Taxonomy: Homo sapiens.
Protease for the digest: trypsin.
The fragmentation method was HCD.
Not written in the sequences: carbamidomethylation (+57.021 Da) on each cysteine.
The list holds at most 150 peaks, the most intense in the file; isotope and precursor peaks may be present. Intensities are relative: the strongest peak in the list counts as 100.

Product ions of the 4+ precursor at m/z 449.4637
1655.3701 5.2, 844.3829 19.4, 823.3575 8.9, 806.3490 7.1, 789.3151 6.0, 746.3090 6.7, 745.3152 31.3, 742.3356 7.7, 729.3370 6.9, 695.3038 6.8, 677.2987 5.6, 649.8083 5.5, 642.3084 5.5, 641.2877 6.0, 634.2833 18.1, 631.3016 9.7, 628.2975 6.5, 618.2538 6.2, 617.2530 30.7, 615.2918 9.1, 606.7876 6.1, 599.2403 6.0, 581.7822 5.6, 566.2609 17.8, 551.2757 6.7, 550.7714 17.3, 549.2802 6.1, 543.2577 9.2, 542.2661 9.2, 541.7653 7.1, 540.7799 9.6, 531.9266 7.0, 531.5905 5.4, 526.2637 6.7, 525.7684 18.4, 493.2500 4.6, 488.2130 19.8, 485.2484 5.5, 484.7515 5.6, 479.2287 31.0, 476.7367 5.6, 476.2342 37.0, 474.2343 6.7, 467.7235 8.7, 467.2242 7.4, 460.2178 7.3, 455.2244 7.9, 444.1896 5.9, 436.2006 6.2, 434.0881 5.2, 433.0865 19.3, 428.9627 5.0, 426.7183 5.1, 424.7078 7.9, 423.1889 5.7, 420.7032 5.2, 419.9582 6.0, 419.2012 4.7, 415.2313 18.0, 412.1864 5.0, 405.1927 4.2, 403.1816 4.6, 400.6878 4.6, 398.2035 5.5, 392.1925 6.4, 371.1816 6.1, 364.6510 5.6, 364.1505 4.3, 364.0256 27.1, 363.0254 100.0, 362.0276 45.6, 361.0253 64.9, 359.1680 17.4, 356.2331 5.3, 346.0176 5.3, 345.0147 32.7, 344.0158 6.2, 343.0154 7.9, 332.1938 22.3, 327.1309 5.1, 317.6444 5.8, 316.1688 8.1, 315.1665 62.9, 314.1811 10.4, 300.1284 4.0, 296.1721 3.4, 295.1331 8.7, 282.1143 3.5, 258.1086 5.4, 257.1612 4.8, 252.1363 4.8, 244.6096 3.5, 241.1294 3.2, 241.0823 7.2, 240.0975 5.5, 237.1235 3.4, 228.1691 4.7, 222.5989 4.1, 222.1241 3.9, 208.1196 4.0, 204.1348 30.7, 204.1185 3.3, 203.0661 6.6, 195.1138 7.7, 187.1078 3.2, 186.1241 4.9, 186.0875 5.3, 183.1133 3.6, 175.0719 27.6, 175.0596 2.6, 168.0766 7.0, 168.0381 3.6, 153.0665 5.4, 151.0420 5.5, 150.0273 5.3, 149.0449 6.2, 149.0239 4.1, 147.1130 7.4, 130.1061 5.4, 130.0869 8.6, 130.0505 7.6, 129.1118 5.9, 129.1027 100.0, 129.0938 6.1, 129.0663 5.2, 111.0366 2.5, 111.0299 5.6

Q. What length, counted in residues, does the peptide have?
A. The peptide has 15 residues.

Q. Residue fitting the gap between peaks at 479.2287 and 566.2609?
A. The separation is 87.0322, consistent with serine (S) at residue mass 87.0320.

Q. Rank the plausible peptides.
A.
* DSREEQVKQESM(ox)QGK 99%

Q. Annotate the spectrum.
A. y1-H2O = 129.1027; y1-NH3 = 130.0869; y1 = 147.1130; a2 = 175.0719; internal QG = 186.0875; y2-H2O = 186.1241; y2-NH3 = 187.1078; b2 = 203.0661; y2 = 204.1348; internal VK = 228.1691; internal EQ-H2O = 240.0975; b4^2+ = 244.6096; internal KQ = 257.1612; internal EQ = 258.1086; b5-H2O^2+ = 300.1284; y3-H2O = 314.1811; y3-NH3 = 315.1665; y3-NH3 iso1 = 316.1688; y3 = 332.1938; b3 = 359.1680; b6-H2O^2+ = 364.1505; b6-NH3^2+ = 364.6510; y7-H2O^2+ = 403.1816; y7^2+ = 412.1864; y4-CH4SO = 415.2313; y14^4+ = 420.7032; a4 = 460.2178; y8-H2O^2+ = 467.2242; y8-NH3^2+ = 467.7235; y8^2+ = 476.2342; y8^2+ iso1 = 476.7367; y4 = 479.2287; b4 = 488.2130; y9^2+ = 525.7684; y13^3+ = 531.5905; y13^3+ iso1 = 531.9266; b9-H2O^2+ = 541.7653; b9-H2O^2+ iso1 = 542.2661; b9^2+ = 550.7714; b9^2+ iso1 = 551.2757; y5 = 566.2609; b5-H2O = 599.2403; b10^2+ = 615.2918; b5 = 617.2530; b5 iso1 = 618.2538; y6-CH4SO = 631.3016; b11-H2O^2+ = 649.8083; y6-H2O = 677.2987; y6 = 695.3038; b6 = 745.3152; y7 = 823.3575; b7 = 844.3829